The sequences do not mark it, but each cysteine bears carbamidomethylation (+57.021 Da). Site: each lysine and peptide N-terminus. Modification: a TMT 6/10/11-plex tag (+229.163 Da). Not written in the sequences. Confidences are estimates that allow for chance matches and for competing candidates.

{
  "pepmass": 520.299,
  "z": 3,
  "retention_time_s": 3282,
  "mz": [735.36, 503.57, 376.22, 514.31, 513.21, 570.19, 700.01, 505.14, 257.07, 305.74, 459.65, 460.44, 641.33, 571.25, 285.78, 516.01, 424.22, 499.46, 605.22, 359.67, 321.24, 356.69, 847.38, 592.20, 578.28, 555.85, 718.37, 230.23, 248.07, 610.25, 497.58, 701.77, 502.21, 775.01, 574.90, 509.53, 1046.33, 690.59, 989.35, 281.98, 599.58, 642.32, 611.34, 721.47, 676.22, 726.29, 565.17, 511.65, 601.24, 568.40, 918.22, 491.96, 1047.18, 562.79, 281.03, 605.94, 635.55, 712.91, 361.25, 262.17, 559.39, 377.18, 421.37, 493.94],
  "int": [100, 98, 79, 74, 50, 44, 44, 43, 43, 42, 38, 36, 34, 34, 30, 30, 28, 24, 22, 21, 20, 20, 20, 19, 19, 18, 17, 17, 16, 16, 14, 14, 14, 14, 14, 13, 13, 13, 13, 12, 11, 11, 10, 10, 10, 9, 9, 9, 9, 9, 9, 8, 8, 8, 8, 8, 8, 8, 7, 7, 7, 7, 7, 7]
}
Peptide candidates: {"MPFLEAAGHK": "99%"}
Monoisotopic mass: 1557.8743 Da; Intensity explained: 40%; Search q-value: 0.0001; Protein's organism: Mus musculus
Peaks accounted for: 376.22 y1+, 514.31 parent-H2O+++, 513.21 y2+, 570.19 y3+, 257.07 y2++, 459.65 b6++, 641.33 y4+, 285.78 y3++, 424.22 b5++, 605.22 b3+, 321.24 y4++, 356.69 y5++, 847.38 b5+, 592.20 b9++, 718.37 b4+, 642.32 y4+ isotope, 361.25 b1+, 377.18 y1+ isotope, 421.37 y6++

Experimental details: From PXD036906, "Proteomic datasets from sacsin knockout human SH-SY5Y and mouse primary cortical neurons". The sample was sourced from Mus musculus. The enzyme used for digestion was trypsin. The fragments were produced by CID. Low-resolution MS/MS; allow 0.5 m/z on fragment masses.